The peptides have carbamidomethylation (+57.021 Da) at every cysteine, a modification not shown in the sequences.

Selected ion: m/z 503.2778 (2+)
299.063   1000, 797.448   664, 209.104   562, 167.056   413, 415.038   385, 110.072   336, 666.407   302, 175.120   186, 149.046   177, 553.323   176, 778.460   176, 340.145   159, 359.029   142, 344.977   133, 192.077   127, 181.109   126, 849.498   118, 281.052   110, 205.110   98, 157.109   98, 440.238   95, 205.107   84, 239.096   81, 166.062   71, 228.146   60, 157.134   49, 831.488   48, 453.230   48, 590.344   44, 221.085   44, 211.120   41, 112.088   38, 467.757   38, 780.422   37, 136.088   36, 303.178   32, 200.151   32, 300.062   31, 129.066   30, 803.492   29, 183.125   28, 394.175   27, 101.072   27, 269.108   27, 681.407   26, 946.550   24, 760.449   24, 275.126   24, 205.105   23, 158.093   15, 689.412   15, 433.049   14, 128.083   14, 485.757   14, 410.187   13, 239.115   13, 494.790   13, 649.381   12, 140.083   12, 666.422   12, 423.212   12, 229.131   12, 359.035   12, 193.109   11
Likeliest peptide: AHMLLHQR 99%
Molecular formula: C43H72N16O10S
Theoretical neutral mass: 1004.5338 Da
Precursor mass error: +7.2 ppm
Taxon: Homo sapiens
Explained peaks: [(101.072, "imm. Q"), (110.072, "imm. H"), (112.088, "imm. R-NH3"), (157.109, "y1-H2O"), (158.093, "y1-NH3"), (175.120, "y1"), (181.109, "a2"), (209.104, "b2"), (269.108, "int(HM)"), (303.178, "y2"), (340.145, "b3"), (423.212, "y3-NH3"), (440.238, "y3"), (453.230, "b4"), (467.757, "y7++"), (553.323, "y4"), (649.381, "y5-NH3"), (666.407, "y5"), (780.422, "y6-NH3"), (797.448, "y6")]

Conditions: Species sampled: Homo sapiens. The protease used was trypsin. Fragmentation method: HCD.